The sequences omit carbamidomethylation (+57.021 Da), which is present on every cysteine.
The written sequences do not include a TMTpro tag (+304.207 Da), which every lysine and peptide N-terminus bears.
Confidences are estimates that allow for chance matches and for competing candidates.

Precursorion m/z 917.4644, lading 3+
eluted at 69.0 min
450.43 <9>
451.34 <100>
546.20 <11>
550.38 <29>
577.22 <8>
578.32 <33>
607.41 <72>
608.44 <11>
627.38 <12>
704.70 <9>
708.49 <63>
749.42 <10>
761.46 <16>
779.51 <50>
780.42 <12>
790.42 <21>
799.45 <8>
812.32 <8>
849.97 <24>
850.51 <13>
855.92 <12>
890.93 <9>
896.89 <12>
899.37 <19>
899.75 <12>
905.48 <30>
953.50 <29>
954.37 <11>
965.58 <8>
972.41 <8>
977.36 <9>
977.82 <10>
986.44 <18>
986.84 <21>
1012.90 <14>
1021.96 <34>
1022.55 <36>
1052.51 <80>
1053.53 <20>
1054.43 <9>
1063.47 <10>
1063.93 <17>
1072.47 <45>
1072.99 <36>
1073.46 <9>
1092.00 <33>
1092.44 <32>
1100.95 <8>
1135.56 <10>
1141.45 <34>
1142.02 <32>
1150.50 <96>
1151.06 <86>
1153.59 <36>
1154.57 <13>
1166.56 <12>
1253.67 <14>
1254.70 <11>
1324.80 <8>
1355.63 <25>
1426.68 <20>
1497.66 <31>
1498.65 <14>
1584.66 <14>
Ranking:
* DGTPDYVTDSAASGSGWATGVK [confident]
Elemental formula: C107[13C]14H186N26[15N]4O42
Monoisotopic mass: 2749.3692 Da
Error: +0.8 ppm
Bonds covered: 16 of 21
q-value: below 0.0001
Protein: Alkaline phosphatase (KY5_4199c, A0A291QCJ4)
Position in protein: 100-121
Fragment ions:
mz,ion
451.34,y1
550.38,y2
607.41,y3
708.49,y4
779.51,y5
965.58,y6
1022.55,y7
1253.67,y10
627.38,y10++
1324.80,y11
799.45,y14++
849.97,y15++
899.37,y16++
578.32,b3
790.42,b5
953.50,b6
1052.51,b7
1153.59,b8
1355.63,b10
1426.68,b11
1497.66,b12
749.42,b12++
1584.66,b13
986.44,b17++
1021.96,b18++
1072.47,b19++
1100.95,b20++
1150.50,b21++
761.46,y5-H2O
1135.56,b8-H2O
855.92,b15-H2O++
1063.47,b19-H2O++
1092.00,b20-H2O++
1141.45,b21-H2O++
1166.56,y9 or y21++
608.44,y3 isotope
780.42,y5 isotope
954.37,b6 isotope
1053.53,b7 isotope
1154.57,b8 isotope
1254.70,y10 isotope
1498.65,b12 isotope

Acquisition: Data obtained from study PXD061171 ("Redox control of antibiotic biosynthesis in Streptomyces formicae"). The origin of the sample is Streptomyces formicae. Conditions of this sample: material: whole-cell biomass; medium: SFM agar; time: 5 days growth. Proteolytic enzyme: trypsin. Instrument = Orbitrap Eclipse; fragmentation = CID. Fragment tolerance: 0.5 m/z.